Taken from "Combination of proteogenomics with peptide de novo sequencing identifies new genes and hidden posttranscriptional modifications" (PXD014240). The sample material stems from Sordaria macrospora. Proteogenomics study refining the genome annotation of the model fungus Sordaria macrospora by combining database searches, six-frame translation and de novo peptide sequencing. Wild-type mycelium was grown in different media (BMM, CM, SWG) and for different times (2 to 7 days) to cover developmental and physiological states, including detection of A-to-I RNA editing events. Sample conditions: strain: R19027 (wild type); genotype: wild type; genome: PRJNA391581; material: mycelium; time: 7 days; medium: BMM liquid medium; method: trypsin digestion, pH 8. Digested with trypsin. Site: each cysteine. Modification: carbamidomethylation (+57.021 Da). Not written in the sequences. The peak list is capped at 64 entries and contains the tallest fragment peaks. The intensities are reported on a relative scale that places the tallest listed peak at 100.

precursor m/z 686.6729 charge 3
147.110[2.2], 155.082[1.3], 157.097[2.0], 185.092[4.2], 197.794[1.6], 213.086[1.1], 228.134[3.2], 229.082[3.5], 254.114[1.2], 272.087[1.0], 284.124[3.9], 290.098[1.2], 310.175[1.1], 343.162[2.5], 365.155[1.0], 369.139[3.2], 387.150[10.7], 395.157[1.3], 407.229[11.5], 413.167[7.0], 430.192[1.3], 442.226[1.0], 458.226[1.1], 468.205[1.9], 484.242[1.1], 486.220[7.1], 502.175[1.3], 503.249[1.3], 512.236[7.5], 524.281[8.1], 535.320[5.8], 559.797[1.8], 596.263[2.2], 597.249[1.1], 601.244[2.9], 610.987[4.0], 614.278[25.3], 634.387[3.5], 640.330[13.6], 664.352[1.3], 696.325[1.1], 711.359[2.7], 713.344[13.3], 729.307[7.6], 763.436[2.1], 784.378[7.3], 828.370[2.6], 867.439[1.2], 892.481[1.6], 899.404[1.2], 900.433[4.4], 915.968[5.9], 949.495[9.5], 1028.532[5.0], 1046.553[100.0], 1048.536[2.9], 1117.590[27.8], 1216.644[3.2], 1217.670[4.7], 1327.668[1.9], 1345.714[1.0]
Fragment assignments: 155.082 = internal PG; 157.097 = internal PS-CO; 185.092 = internal PS; 213.086 = internal DP; 228.134 = internal VQ; 229.082 = b2; 272.087 = internal SSD-H2O; 284.124 = internal PGE; 290.098 = internal SSD; 310.175 = y2; 343.162 = internal DVQ; 387.150 = internal DPSS; 395.157 = b4-H2O; 407.229 = y3; 413.167 = b4; 430.192 = internal SDVQ; 442.226 = internal DVQV; 486.220 = internal PSSDV; 512.236 = internal PGEEV; 535.320 = y4; 614.278 = internal PSSDVQ; 634.387 = y5; 640.330 = internal PGEEVK; 664.352 = y12-NH3^2; 763.436 = y6; 892.481 = y7; 949.495 = y8; 1028.532 = y9-H2O; 1046.553 = y9; 1117.590 = y10; 1216.644 = y11; 1327.668 = y12-NH3
Possible sequences:
  (ac)-ADPSSDVQVAPGEEVKPYK | 0.99
Modifications: acetylation on the N-terminus
Calculated mass: 2056.9953 Da
Intensity explained: 75%
Cleavages seen: 12 of 18
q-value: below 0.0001
Protein: Epoxide hydrolase N-terminal domain-containing protein (SMACR_06535, A0A8S8ZZL2)
Protein positions: 2-20
Species: Sordaria macrospora
Measured neutral mass: 2056.997 Da
Order taken from the database: A1-D2, P3-S4, S5-Q8, Y18-K19